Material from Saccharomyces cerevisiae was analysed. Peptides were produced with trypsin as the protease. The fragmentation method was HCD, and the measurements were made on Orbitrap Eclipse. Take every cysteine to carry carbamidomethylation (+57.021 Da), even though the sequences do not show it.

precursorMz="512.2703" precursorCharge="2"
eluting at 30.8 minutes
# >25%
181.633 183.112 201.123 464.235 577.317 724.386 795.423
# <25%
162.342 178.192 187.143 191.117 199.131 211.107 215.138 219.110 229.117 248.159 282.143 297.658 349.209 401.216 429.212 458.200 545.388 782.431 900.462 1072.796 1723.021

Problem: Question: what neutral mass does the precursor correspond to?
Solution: 1022.526 Da, from (m/z − 1.00728) × 2.

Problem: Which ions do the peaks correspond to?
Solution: 248.159 is y2 | 349.209 is y3 | 464.235 is y4 | 577.317 is y5 | 724.386 is y6 | 795.423 is y7 | 229.117 is b2 | 211.107 is b2-H2O | 282.143 is b3-H2O | 429.212 is b4-H2O | 201.123 is a2

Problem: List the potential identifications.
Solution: EVAFLDTTK (prob. 99%)

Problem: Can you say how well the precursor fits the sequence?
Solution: By calculation the m/z is 512.2715, which means an error of -2.3 ppm.